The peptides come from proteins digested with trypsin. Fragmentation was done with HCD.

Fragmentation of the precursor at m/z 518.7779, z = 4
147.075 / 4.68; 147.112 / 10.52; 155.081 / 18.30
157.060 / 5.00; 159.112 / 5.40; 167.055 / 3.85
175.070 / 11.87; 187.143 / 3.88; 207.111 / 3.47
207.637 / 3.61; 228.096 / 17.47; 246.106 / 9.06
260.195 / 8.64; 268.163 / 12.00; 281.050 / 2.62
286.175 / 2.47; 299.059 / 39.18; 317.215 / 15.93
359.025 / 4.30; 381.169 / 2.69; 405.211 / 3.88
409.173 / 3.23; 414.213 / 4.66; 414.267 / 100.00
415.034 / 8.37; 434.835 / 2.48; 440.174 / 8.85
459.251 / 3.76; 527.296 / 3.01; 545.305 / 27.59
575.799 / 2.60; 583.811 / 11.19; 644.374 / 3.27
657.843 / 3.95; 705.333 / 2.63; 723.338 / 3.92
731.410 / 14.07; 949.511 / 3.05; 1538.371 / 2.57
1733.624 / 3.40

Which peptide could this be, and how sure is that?
SSAYKWKETLFSVMPGLK (99%)

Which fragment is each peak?
147.112 y1 | 260.195 y2 | 317.215 y3 | 159.112 y3++ | 414.267 y4 | 207.637 y4++ | 545.305 y5 | 644.374 y6 | 731.410 y7 | 949.511 y16++ | 175.070 b2 | 246.106 b3 | 409.173 b4 | 723.338 b6 | 157.060 b2-H2O | 228.096 b3-H2O | 705.333 b6-H2O | 147.075 a2 | 155.081 internal PG | 268.163 internal PGL

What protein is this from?
Inter-alpha-trypsin inhibitor heavy chain H4 (ITIH4, Q14624), residues 809 to 826.

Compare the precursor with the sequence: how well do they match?
Calculated m/z 518.7776 implies an error of +0.6 ppm.

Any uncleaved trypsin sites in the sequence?
2 left uncut: after K5 and K7.